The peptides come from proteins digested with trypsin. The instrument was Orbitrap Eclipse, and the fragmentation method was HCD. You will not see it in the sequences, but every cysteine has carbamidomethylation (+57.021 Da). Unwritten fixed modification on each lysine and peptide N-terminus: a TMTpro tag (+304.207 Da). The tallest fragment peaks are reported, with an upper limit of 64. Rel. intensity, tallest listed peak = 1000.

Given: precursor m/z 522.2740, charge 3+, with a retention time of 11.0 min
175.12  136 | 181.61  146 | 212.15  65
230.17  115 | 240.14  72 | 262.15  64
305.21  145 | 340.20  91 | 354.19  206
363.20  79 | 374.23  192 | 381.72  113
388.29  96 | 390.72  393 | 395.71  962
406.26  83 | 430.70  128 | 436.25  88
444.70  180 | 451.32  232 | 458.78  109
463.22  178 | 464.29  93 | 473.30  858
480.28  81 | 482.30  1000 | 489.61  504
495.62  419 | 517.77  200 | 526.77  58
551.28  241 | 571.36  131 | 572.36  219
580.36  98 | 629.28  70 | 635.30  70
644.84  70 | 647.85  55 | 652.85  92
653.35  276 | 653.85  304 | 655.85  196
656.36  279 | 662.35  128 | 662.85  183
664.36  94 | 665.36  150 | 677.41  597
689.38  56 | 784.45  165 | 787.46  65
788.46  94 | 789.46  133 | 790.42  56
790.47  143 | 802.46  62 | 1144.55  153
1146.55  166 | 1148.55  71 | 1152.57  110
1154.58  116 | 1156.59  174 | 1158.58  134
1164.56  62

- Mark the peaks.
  [(451.32, "y1"), (580.36, "y2"), (677.41, "y3"), (436.25, "b1"), (551.28, "b2"), (354.19, "b3 2+"), (444.70, "b4 2+"), (458.78, "y5-H3PO4 2+"), (689.38, "b3-H2O"), (790.42, "b4-H3PO4"), (395.71, "b4-H3PO4 2+"), (489.61, "parent-H3PO4 3+"), (305.21, "cleaved tag")]

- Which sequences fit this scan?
  MDRT[Phospho]PEK (confidence 0.99)

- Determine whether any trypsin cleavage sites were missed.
  1, namely after R3.

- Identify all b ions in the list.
  b1, b2, b3 and b4.

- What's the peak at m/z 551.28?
  Ion: b2. m/z: 551.28. Corresponds to the first 2 residues (MD), charge 1+.